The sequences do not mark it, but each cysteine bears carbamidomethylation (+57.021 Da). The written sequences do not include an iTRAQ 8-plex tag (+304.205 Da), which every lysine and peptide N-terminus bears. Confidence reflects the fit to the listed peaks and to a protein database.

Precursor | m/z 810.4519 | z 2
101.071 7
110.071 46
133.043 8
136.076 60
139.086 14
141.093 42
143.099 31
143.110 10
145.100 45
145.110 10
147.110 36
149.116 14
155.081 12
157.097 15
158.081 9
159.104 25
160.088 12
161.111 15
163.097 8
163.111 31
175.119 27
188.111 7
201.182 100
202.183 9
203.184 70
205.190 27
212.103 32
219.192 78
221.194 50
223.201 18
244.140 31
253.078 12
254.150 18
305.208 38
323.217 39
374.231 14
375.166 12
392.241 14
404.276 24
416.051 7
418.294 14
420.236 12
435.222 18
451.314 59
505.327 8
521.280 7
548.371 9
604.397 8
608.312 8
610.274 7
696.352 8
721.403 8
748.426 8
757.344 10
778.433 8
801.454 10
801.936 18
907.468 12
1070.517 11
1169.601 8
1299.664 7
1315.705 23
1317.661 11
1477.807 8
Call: SESLGEYVK, 90%
Mods: only the fixed ones
Chemical formula: C58[13C]14H118N16[15N]2O23
Calculated monoisotopic mass: 1618.9028 Da
Share of listed intensity explained: 19%
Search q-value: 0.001
Peptide ends: one end was not made by the enzyme
Fragment annotation: immonium Y = 136.076, y1 = 451.314, tag ion = 305.208, parent-NH3++ = 801.936, b1 = 392.241, b6 = 907.468, b7 = 1070.517, parent-H2O++ = 801.454, b4 = 721.403, b3 = 608.312, b8 = 1169.601, b5 = 778.433, b2 = 521.280

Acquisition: Sampled organism(s): Penaeus vannamei. Experimental condition: material: hepatopancreas; treatment: white spot syndrome virus infection; time: 12 h post infection. Digest: trypsin. The data come from Q Exactive HF.